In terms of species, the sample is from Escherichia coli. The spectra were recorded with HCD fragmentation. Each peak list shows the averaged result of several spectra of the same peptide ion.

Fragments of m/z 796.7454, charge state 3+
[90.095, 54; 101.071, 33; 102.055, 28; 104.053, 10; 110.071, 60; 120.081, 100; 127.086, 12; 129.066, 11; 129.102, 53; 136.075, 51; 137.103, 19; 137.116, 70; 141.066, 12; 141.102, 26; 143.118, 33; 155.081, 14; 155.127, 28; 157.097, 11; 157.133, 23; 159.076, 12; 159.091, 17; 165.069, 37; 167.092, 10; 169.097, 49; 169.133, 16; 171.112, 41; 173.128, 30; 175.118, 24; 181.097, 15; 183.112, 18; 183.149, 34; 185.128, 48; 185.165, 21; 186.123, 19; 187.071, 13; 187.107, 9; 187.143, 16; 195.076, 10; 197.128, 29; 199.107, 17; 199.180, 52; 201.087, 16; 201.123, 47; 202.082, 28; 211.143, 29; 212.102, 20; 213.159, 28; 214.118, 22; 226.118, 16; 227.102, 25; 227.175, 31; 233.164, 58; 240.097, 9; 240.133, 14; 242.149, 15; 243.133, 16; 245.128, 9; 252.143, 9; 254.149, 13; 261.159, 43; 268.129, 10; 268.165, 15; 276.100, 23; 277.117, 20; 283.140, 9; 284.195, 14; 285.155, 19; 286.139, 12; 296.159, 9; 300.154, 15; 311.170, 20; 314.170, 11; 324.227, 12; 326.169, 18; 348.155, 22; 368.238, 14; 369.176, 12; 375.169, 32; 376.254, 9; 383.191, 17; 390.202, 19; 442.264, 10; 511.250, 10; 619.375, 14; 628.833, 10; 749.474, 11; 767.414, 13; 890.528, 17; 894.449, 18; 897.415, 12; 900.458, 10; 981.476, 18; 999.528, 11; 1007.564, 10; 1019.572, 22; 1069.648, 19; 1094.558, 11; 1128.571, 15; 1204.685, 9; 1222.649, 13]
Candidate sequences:
1. DLPAITLDGHQVEVC[Carbamidomethyl]ANIGTVR[Label:13C(6)15N(4)] [90%]
Monoisotopic mass: 2387.2143 Da
Matched intensity: 13%
Protein: Phosphoenolpyruvate-protein phosphotransferase (ptsI, P08839)
Species: Escherichia coli
Stretches of unproven order: D1-P3, A4-V12, C15-I18, G19-T20
What each peak is: 185.13 -> y1 +R[Label:13C(6)15N(4)], 284.20 -> y2 +V, 442.26 -> y4 +GT, 900.46 -> y8, 999.53 -> y9 +V, 1128.57 -> y10 +E, 326.17 -> b3 +DLP, 201.12 -> a2, 101.07 -> immonium Q, 102.06 -> immonium E, 110.07 -> immonium H